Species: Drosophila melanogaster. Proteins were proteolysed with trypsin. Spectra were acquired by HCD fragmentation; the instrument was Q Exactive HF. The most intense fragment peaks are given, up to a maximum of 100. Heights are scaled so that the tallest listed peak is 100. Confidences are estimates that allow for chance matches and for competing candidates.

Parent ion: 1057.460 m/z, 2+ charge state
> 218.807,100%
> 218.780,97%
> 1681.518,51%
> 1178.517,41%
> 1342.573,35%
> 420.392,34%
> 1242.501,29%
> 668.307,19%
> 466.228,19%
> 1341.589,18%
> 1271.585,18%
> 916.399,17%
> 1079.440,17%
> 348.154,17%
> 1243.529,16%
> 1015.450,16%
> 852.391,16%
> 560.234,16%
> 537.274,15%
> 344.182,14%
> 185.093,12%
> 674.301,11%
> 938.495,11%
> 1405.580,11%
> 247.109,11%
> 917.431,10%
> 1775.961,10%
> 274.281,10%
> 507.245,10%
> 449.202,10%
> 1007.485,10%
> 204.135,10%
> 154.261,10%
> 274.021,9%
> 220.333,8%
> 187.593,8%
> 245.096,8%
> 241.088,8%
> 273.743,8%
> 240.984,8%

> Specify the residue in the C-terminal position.
K (lysine).

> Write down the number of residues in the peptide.
17 amino acid residues.

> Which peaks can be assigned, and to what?
204.14 → y(2)
466.23 → y(4)
537.27 → y(5)
668.31 → y(6)
916.40 → y(8)
1079.44 → y(9)
1242.50 → y(10)
1405.58 → y(11)
852.39 → y(8)-CH4SO
1015.45 → y(9)-CH4SO
1178.52 → y(10)-CH4SO
1341.59 → y(11)-CH4SO
185.09 → b(2)-H2O
348.15 → b(3)-H2O
449.20 → b(4)-H2O
344.18 → internal-TEL
507.25 → internal-YTEL

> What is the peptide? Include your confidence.
TTYTELYYYTM(+15.99)MAFDGK (confident, 98%)

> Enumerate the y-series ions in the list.
y2, y4, y5, y6, y8, y9, y10 and y11.

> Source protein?
Larval serum protein 1 alpha chain (Lsp1alpha, P11995), residues 669 to 685; number of other genes with the same peptide: 1.

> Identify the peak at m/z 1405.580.
mz=1405.580; ion=y(11); description=the last 11 residues (YYYTMMAFDGK), charge 1+

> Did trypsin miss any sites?
None.